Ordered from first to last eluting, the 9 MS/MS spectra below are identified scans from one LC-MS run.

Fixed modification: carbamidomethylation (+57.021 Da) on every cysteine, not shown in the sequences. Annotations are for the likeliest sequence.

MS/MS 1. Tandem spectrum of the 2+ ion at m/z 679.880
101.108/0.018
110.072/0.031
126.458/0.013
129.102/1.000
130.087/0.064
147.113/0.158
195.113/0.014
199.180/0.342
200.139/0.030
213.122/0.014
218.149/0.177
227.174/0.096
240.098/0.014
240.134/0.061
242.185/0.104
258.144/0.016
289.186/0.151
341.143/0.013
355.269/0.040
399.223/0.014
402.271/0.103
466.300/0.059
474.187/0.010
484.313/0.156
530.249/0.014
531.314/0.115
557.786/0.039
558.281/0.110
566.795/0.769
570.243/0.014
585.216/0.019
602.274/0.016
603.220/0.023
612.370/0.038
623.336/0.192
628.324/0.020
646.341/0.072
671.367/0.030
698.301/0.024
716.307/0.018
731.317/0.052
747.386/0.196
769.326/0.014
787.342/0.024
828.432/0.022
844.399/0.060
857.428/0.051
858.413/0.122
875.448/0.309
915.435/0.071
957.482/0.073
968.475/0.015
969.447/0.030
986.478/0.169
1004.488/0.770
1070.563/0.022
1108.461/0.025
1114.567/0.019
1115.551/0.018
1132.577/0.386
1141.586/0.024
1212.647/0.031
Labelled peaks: 101.11 -> imm K | 129.10 -> y1-H2O+ | 130.09 -> y1-NH3+ | 147.11 -> y1+ | 199.18 -> a2+ | 200.14 -> y2-H2O+ | 218.15 -> y2+ | 227.17 -> b2+ | 240.13 -> int KE-H2O | 242.19 -> int LK | 258.14 -> int KE | 289.19 -> y3+ | 355.27 -> b3+ | 402.27 -> y4+ | 466.30 -> b4-H2O+ | 484.31 -> b4+ | 531.31 -> y5+ | 557.79 -> y10-H2O++ | 558.28 -> y10-NH3++ | 566.80 -> y10++ | 612.37 -> b5+ | 623.34 -> y11++ | 628.32 -> y6-H2O+ | 646.34 -> y6+ | 671.37 -> precursor-NH3++ | 747.39 -> y7+ | 828.43 -> b7+ | 857.43 -> y8-H2O+ | 858.41 -> y8-NH3+ | 875.45 -> y8+ | 957.48 -> b8+ | 986.48 -> y9-H2O+ | 1004.49 -> y9+ | 1070.56 -> b9+ | 1114.57 -> y10-H2O+ | 1115.55 -> y10-NH3+ | 1132.58 -> y10+ | 1212.65 -> b11+
Ranked matches:
1. LLKEQTDELAAK | very high, 99%

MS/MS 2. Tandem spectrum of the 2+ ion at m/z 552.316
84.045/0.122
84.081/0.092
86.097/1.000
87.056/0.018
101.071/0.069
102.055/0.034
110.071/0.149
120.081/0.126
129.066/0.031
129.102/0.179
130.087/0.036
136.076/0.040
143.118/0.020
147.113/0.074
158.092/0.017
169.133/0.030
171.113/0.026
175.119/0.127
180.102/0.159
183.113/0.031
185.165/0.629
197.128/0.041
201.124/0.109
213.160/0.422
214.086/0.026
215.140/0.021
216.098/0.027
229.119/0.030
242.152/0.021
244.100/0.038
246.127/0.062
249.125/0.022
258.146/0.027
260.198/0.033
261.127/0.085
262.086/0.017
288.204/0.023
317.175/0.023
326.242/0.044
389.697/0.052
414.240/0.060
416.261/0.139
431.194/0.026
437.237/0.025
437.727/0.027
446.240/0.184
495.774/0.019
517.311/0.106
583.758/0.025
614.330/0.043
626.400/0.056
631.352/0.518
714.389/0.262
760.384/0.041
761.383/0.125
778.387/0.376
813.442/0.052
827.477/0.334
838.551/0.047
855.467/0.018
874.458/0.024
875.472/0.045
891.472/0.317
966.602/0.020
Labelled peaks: 86.10 -> imm L/I | 87.06 -> imm N | 101.07 -> int GA-CO | 129.07 -> int GA | 158.09 -> y1-NH3+ | 175.12 -> y1+ | 185.17 -> a2+ | 213.16 -> b2+ | 216.10 -> int NT | 242.15 -> int GAI | 261.13 -> int IM(ox) | 262.09 -> int M(ox)N | 288.20 -> y2+ | 326.24 -> b3+ | 389.70 -> y7++ | 414.24 -> y8-CH4SO++ | 416.26 -> y4+ | 437.24 -> y8-H2O++ | 437.73 -> y8-NH3++ | 446.24 -> y8++ | 495.77 -> y9++ | 517.31 -> y5+ | 614.33 -> y6-NH3+ | 631.35 -> y6+ | 714.39 -> y7-CH4SO+ | 760.38 -> y7-H2O+ | 778.39 -> y7+ | 827.48 -> y8-CH4SO+ | 891.47 -> y8+
Ranked matches:
1. LVIM(ox)NTGAIR | very high, 99%

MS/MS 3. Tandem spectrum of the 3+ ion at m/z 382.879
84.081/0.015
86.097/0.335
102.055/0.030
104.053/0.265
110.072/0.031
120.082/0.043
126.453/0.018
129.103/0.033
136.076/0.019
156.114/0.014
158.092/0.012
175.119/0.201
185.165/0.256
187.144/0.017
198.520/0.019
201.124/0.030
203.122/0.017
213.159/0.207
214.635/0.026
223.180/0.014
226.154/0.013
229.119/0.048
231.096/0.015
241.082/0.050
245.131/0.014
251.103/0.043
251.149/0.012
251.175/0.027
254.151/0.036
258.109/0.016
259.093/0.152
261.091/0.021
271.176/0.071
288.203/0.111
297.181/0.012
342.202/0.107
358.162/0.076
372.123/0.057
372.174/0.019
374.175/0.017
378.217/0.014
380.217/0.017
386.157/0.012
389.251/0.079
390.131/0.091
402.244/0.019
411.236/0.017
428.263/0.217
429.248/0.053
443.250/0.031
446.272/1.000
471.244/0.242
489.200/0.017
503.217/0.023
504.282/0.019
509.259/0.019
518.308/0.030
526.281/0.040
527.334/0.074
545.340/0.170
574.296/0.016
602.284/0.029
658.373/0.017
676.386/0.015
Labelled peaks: 86.10 -> imm L/I | 102.06 -> imm E | 104.05 -> imm M | 158.09 -> y1-NH3+ | 175.12 -> y1+ | 185.17 -> a2+ | 201.12 -> int VE-CO | 213.16 -> b2+ | 214.64 -> y4-H2O++ | 229.12 -> int VE | 231.10 -> int EE-CO | 241.08 -> int EE-H2O | 259.09 -> int EE | 261.09 -> int EM | 271.18 -> y2-NH3+ | 288.20 -> y2+ | 342.20 -> b3+ | 358.16 -> int VEE | 372.12 -> int EEM-H2O | 389.25 -> y3+ | 390.13 -> int EEM | 428.26 -> y4-H2O+ | 429.25 -> y4-NH3+ | 443.25 -> a4+ | 446.27 -> y4+ | 471.24 -> b4+ | 489.20 -> int VEEM | 527.33 -> y5-H2O+ | 545.34 -> y5+ | 602.28 -> b5+ | 658.37 -> y6-H2O+ | 676.39 -> y6+
Ranked matches:
1. LVEEMVGTIR | very high, 99%

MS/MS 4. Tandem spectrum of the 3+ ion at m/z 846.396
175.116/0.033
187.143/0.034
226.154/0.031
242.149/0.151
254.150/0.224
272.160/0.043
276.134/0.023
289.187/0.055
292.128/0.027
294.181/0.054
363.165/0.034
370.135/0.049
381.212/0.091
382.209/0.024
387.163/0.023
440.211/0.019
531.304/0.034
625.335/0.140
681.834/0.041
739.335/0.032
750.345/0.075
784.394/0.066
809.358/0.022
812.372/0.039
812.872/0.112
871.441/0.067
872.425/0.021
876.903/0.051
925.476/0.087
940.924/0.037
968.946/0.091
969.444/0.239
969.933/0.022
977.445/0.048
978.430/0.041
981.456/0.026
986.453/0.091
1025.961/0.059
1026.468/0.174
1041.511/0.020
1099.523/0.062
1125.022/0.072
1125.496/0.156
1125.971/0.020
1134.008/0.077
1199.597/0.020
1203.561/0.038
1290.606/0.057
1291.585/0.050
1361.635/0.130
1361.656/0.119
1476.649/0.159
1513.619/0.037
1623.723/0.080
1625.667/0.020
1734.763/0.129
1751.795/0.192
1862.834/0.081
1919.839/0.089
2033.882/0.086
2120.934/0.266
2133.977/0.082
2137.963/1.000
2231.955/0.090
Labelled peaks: 175.12 -> y1+ | 276.13 -> b2+ | 784.39 -> y6+ | 871.44 -> y7+ | 969.44 -> y8-NH3+ | 986.45 -> y8+ | 1099.52 -> y9+
Ranked matches:
1. KM(ox)M(ox)TPTYGPDGQVLDSPYTFTR | high, 90%

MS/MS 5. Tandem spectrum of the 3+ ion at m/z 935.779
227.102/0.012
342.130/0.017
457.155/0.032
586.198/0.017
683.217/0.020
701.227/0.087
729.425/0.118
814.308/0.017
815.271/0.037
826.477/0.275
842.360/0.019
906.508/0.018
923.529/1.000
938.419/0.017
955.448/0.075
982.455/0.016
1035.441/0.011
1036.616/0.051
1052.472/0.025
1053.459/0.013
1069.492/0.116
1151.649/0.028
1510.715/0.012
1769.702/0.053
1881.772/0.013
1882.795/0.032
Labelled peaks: 227.10 -> int PE | 342.13 -> int PED | 457.16 -> int PEDD | 586.20 -> int PEDDE | 701.23 -> int PEDDED | 729.43 -> y7+ | 826.48 -> y8+ | 842.36 -> b8+ | 906.51 -> y9-NH3+ | 923.53 -> y9+ | 938.42 -> b9-NH3+ | 955.45 -> b9+ | 1036.62 -> y10+ | 1052.47 -> b10-NH3+ | 1069.49 -> b10+ | 1151.65 -> y11+ | 1769.70 -> b16+ | 1882.80 -> b17+
Ranked matches:
1. SPDDNKNAINPEDDEDLPPPTAALTR | high, 90%

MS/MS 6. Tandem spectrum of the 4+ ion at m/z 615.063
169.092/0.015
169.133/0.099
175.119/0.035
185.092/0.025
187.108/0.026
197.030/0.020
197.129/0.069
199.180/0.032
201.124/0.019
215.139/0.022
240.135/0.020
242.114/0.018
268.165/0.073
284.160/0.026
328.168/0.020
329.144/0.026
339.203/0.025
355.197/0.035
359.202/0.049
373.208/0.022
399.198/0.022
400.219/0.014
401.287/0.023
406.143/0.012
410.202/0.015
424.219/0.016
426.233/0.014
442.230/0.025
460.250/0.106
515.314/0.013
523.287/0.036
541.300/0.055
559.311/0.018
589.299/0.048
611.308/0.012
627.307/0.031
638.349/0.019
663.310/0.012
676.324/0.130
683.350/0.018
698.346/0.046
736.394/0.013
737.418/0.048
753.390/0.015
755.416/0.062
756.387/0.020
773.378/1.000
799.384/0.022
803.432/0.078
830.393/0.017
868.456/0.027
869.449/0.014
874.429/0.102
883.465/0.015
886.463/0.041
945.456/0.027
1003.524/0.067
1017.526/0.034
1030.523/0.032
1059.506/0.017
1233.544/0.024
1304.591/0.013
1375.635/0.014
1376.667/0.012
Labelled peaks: 169.13 -> int PV-CO | 175.12 -> y1+ | 185.09 -> int SP | 187.11 -> b2+ | 197.13 -> int PV | 201.12 -> int LS | 215.14 -> int TL | 240.14 -> b3-H2O+ | 268.17 -> int PVA | 284.16 -> int SPV | 328.17 -> int PVM | 339.20 -> int PVAA | 359.20 -> y3+ | 373.21 -> int SATL | 426.23 -> int PVAAS | 460.25 -> y4+ | 541.30 -> b6-H2O+ | 559.31 -> b6+ | 589.30 -> y5+ | 638.35 -> b7-H2O+ | 676.32 -> y6+ | 737.42 -> b8-H2O+ | 755.42 -> b8+ | 773.38 -> y7+ | 868.46 -> b9-H2O+ | 874.43 -> y8+ | 886.46 -> b9+ | 945.46 -> y9+ | 1059.51 -> y10+ | 1304.59 -> y13+ | 1375.64 -> y14+
Ranked matches:
1. VSATLSPVMPVAASSNATPSETPSR | very high, 99%

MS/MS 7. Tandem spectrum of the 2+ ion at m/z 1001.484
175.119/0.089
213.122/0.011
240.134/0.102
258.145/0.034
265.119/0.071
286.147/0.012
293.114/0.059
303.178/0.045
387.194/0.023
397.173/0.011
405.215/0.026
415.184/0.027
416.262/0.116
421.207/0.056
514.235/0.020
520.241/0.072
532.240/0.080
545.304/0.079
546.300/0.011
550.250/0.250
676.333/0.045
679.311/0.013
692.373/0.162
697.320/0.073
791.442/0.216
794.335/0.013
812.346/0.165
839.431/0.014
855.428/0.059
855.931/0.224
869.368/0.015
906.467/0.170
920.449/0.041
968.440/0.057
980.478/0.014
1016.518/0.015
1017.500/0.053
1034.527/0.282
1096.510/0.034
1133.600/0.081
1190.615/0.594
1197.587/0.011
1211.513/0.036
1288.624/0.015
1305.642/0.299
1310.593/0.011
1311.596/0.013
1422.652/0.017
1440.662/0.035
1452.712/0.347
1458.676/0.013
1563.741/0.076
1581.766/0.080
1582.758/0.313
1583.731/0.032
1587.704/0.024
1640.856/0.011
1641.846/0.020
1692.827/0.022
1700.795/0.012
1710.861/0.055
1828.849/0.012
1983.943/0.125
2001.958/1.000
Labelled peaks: 175.12 -> y1+ | 240.13 -> int EK-H2O | 258.15 -> int EK | 265.12 -> a2+ | 286.15 -> y2-NH3+ | 293.11 -> b2+ | 303.18 -> y2+ | 405.22 -> int KEF | 416.26 -> y3+ | 421.21 -> b3+ | 520.24 -> int KEFD | 532.24 -> b4-H2O+ | 545.30 -> y4+ | 550.25 -> b4+ | 679.31 -> b5-H2O+ | 692.37 -> y5+ | 697.32 -> b5+ | 791.44 -> y6+ | 794.34 -> b6-H2O+ | 812.35 -> b6+ | 855.43 -> y14++ | 869.37 -> b7+ | 906.47 -> y7+ | 968.44 -> b8+ | 1016.52 -> y8-H2O+ | 1017.50 -> y8-NH3+ | 1034.53 -> y8+ | 1133.60 -> y9+ | 1190.62 -> y10+ | 1211.51 -> b10+ | 1288.62 -> y11-NH3+ | 1305.64 -> y11+ | 1310.59 -> b11+ | 1311.60 -> b11+ isotope | 1452.71 -> y12+ | 1563.74 -> y13-H2O+ | 1581.77 -> y13+ | 1692.83 -> y14-NH3+ | 2001.96 -> precursor+
Ranked matches:
1. YEKEFDGVQDVFELQR | very high, 99%

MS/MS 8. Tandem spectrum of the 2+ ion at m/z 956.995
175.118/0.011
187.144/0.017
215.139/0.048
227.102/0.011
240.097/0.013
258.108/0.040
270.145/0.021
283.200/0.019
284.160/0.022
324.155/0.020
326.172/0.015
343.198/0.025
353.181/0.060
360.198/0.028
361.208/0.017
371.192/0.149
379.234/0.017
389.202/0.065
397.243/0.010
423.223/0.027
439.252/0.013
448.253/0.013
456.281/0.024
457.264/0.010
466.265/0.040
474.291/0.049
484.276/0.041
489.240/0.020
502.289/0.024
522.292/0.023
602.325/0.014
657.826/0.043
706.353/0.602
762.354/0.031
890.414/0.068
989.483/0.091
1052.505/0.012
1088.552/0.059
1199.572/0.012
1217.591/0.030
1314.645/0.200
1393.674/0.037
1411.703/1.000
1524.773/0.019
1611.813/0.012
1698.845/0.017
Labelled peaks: 175.12 -> y1+ | 187.14 -> a2+ | 215.14 -> b2+ | 227.10 -> int PE | 284.16 -> b3-H2O+ | 324.16 -> int PPE | 326.17 -> int PEV | 360.20 -> y3+ | 361.21 -> a4+ | 371.19 -> b4-H2O+ | 389.20 -> b4+ | 423.22 -> int PPEV | 474.29 -> a5+ | 484.28 -> b5-H2O+ | 489.24 -> y4+ | 502.29 -> b5+ | 522.29 -> int PPEVV | 602.33 -> y5+ | 657.83 -> y11++ | 706.35 -> y12++ | 762.35 -> y6+ | 890.41 -> y7+ | 989.48 -> y8+ | 1088.55 -> y9+ | 1199.57 -> y10-H2O+ | 1217.59 -> y10+ | 1314.65 -> y11+ | 1411.70 -> y12+ | 1524.77 -> y13+ | 1611.81 -> y14+ | 1698.85 -> y15+
Ranked matches:
1. ITSSLPPEVVQCLENAR | very high, 99%

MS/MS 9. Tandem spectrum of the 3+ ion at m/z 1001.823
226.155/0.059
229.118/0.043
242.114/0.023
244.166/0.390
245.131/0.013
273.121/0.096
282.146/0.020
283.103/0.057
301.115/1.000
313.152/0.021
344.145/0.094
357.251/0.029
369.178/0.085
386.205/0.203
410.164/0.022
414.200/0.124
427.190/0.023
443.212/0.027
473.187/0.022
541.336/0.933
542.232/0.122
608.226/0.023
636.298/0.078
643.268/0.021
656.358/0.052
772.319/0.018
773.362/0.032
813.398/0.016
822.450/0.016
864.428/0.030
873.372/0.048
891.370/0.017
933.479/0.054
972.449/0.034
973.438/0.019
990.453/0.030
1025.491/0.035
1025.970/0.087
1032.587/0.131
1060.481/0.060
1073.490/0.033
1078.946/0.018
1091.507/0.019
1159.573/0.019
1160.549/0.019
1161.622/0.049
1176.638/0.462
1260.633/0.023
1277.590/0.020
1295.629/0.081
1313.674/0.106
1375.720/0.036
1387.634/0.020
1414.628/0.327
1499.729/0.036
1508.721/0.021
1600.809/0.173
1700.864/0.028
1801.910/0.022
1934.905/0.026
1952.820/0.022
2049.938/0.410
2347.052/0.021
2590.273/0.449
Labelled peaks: 226.16 -> y2-H2O+ | 229.12 -> int LD | 242.11 -> int PGS | 244.17 -> y2+ | 245.13 -> int PF | 273.12 -> a3+ | 283.10 -> b3-H2O+ | 301.12 -> b3+ | 313.15 -> int PGSA | 357.25 -> y3+ | 386.21 -> a4+ | 414.20 -> b4+ | 541.34 -> y5+ | 656.36 -> y6+ | 1176.64 -> y10+ | 1295.63 -> y23++ | 1313.67 -> y11+ | 1600.81 -> y13+ | 2590.27 -> y23+
Ranked matches:
1. DANIPGSANDTFTVTWHPFYLDPSLPK | high, 90%

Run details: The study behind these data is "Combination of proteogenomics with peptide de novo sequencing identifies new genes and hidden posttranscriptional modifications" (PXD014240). Taxon: Sordaria macrospora. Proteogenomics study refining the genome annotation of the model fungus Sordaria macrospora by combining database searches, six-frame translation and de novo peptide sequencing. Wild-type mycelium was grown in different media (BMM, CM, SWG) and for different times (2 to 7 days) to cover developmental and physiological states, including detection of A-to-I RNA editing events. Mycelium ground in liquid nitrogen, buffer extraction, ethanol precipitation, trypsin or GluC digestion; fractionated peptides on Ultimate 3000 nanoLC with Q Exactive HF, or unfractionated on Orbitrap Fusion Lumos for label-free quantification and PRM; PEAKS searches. Experimental condition: strain: R19027 (wild type); genotype: wild type; genome: PRJNA391581; material: mycelium; time: 7 days; medium: BMM liquid medium; method: trypsin digestion, pH 8. Proteolysis: trypsin.